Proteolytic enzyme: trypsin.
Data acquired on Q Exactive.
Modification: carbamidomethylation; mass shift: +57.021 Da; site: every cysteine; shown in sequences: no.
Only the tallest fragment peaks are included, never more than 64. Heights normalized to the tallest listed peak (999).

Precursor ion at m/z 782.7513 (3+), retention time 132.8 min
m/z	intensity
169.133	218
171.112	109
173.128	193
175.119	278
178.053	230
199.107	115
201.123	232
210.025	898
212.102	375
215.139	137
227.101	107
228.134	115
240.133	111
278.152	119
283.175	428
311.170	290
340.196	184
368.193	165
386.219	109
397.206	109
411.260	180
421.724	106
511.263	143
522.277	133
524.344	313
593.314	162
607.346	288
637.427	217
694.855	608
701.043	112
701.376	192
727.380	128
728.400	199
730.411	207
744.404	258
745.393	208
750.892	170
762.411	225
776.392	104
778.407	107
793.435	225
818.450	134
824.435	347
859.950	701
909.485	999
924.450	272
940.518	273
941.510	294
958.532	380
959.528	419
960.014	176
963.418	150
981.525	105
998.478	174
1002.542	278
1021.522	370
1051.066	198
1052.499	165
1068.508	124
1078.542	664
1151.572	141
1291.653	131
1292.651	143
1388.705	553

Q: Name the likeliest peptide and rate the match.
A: QKAGYITPVPGGVGPMTVAMLMK, very high, 99%

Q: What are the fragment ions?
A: 1078.542 (y10) | 694.855 (y14^2+) | 1388.705 (y14) | 959.528 (b9 M+1) | 958.532 (b9) | 212.102 (int(PGG)) | 1021.522 (y9) | 941.510 (b9-NH3) | 311.170 (b3-NH3) | 940.518 (b9-H2O) | 793.435 (y7) | 762.411 (b7) | 745.393 (b7-NH3) | 411.260 (int(ITPV)) | 368.193 (b4-NH3) | 593.314 (y5) | 511.263 (y9^2+) | 1292.651 (y13 M+1) | 522.277 (y4) | 1291.653 (y13) | 278.152 (y2) | 240.133 (b2-NH3) | 421.724 (b8-NH3^2+)

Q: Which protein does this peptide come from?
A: Bifunctional methylenetetrahydrofolate dehydrogenase/cyclohydrolase, mitochondrial (MTHFD2, P13995, Homo sapiens), residues 300 to 322.

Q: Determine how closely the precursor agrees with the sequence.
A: Against the calculated m/z of 782.7509, the error is +0.5 ppm.

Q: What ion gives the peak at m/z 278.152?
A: m/z 278.152 is identified as y2, representing the last 2 residues (MK), charge 1+.